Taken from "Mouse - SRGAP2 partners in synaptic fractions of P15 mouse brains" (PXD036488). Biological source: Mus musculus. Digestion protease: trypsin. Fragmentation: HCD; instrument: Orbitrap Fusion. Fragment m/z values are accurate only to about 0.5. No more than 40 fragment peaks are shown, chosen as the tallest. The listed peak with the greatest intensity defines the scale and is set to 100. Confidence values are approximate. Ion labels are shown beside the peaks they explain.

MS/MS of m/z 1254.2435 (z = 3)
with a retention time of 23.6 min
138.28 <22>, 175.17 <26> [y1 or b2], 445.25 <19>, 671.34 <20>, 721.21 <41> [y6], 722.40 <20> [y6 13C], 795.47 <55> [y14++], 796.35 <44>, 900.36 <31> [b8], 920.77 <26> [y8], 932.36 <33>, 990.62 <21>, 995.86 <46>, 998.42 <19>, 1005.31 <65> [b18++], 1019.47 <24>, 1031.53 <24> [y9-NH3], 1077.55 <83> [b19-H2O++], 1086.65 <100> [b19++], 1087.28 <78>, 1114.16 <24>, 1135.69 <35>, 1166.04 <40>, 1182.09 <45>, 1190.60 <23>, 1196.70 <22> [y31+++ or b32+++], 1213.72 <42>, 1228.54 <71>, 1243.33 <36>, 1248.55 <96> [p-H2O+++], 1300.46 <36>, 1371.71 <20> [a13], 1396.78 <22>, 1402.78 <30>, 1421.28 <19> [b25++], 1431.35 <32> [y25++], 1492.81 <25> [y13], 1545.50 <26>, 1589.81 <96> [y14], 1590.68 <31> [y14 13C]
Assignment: SSEPVREDSSGMHHENQTYPPYSPQAQPQAIHR
Match probability: 60%
Neutral mass: 3759.709 Da